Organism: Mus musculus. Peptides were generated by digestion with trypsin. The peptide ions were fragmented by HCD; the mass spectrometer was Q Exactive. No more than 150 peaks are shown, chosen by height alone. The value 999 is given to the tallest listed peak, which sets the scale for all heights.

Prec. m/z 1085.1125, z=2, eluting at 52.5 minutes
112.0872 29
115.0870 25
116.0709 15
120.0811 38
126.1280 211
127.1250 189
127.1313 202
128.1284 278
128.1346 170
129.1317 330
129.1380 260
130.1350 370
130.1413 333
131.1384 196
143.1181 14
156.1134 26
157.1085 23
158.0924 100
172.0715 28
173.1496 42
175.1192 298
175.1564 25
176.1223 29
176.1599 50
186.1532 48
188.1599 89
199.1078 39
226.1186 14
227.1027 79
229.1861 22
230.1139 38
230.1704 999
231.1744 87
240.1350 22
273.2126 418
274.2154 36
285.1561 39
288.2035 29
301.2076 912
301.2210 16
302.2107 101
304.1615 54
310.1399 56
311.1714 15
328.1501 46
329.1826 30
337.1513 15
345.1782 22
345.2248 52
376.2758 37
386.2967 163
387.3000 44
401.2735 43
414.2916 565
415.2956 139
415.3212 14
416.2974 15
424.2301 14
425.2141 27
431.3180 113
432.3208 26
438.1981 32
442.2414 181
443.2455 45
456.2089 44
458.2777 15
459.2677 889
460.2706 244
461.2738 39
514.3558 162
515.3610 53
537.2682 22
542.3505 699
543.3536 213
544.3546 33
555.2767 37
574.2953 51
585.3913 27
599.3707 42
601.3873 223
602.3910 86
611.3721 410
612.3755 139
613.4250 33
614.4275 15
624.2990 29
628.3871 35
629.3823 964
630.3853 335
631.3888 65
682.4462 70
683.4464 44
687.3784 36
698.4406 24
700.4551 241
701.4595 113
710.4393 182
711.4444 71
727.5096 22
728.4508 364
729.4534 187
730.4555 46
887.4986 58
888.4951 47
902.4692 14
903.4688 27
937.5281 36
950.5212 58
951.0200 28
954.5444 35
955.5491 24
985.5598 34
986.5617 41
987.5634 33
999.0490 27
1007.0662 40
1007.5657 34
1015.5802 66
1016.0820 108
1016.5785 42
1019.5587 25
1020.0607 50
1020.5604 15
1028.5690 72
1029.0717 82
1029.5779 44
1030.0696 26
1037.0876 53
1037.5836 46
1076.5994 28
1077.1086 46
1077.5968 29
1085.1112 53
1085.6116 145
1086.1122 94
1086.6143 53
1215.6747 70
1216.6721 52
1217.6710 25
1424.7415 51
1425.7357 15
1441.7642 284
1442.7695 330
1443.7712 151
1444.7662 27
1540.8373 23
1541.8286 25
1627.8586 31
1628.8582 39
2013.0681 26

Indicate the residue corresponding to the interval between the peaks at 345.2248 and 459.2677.
The step is 114.0429; asparagine (N) has residue mass 114.0429 and matches it.

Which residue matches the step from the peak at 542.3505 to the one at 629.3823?
Difference 87.0318, in line with serine (S) (residue mass 87.0320).

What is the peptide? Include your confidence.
{"(tmt)-ALQSVPETQVSILDNGLR": 0.99}

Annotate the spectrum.
230.1704 intact tag, 629.3823 b4, 301.2076 b1, 459.2677 y4, 542.3505 b3, 414.2916 b2, 273.2126 a1, 611.3721 b4-H2O, 130.1350 reporter ion, 728.4508 b5, 630.3853 b4 isotope, 130.1413 reporter ion, 129.1317 reporter ion, 1442.7695 y13 isotope, 175.1192 y1, 1441.7642 y13, 128.1284 reporter ion, 129.1380 reporter ion, 460.2706 y4 isotope, 700.4551 a5, 601.3873 a4, 543.3536 b3 isotope, 126.1280 reporter ion, 127.1313 reporter ion, 131.1384 reporter ion, 127.1250 reporter ion, 729.4534 b5 isotope, 710.4393 b5-H2O, 442.2414 y4-NH3, 128.1346 reporter ion, 386.2967 a2, 514.3558 a3, 1443.7712 y13 2nd isotope, 415.2956 b2 isotope, 612.3755 b4-H2O isotope, 701.4595 a5 isotope, 302.2107 b1 isotope, 158.0924 y1-NH3, 231.1744 intact tag isotope, 602.3910 a4 isotope, 227.1027 PE internal, 711.4444 b5-H2O isotope, 1215.6747 y11, 631.3888 b4 2nd isotope, 887.4986 y8, 310.1399 PET-H2O internal, 515.3610 a3 isotope, 1085.1112 p++, 1216.6721 y11 isotope, 345.2248 y3, 1424.7415 y13-NH3, 574.2953 y5, 888.4951 y8 isotope, 1077.1086 p-NH3++ isotope, 730.4555 b5 2nd isotope, 328.1501 PET internal, 443.2455 y4-NH3 isotope, 456.2089 PETQ internal, 387.3000 a2 isotope, 986.5617 y9, 1628.8582 y15 isotope, 461.2738 y4 2nd isotope, 285.1561 NGL internal, 199.1078 PE-CO internal, 230.1139 TQ internal, 555.2767 PETQV internal, 274.2154 a1 isotope, 687.3784 y6, 937.5281 b7-NH3, 954.5444 b7, 987.5634 y9 isotope, 544.3546 b3 2nd isotope, 1627.8586 y15, 329.1826 LQS internal, 112.0872 imm(R-NH3), 288.2035 y2, 176.1223 y1 isotope, 172.0715 NG internal, 1076.5994 p-NH3++, 1444.7662 y13 3rd isotope, 1541.8286 y14 isotope, 1217.6710 y11 2nd isotope, 955.5491 b7 isotope, 157.1085 y1-H2O, 1540.8373 y14, 311.1714 LQS-H2O internal, 1425.7357 y13-NH3 isotope, 416.2974 b2 2nd isotope

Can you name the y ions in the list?
y1, y2, y3, y4, y5, y6, y8, y9, y11, y13, y14 and y15.

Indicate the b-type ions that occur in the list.
b1, b2, b3, b4, b5 and b7.

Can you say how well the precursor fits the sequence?
Computed m/z 1085.1075, giving +4.6 ppm error.